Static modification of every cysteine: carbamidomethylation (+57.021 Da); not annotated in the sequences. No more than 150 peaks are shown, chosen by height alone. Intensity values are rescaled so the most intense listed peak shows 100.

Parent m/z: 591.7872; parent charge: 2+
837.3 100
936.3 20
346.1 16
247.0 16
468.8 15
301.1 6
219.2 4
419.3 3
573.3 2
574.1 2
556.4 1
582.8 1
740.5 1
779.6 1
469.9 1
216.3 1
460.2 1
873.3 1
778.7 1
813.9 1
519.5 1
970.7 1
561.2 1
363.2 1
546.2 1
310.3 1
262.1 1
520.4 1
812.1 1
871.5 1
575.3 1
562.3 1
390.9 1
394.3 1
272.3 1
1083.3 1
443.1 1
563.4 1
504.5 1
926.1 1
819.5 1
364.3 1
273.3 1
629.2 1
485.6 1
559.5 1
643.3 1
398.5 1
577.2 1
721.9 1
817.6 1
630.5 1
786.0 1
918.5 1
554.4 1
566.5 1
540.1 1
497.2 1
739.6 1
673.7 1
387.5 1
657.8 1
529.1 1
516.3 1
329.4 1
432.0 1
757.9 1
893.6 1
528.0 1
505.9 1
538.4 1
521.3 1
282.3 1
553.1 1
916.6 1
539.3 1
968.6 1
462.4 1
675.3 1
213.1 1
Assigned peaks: 837.3 y7, 419.3 y7²⁺, 936.3 y8, 468.8 y8²⁺, 247.0 b2, 346.1 b3, 219.2 a2
First choice: VFVPGEDEYK (prob. 90%)
Chemical formula: C55H79N11O18
Monoisotopic mass: 1181.5605 Da
Intensity explained: 82%
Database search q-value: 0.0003
Neutral mass: 1181.560 Da
Order not shown by the fragments: V1-F2, P4-K10

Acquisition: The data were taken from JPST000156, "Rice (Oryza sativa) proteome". The biological source of the sample is Oryza sativa. Recorded for this sample: material: undifferentiated cultured cells; extract: tryptic digest; fraction: IEF fraction 1. The protease here was trypsin. Note that the instrument was LTQ Orbitrap. Expect fragment mass errors of up to 0.5 m/z.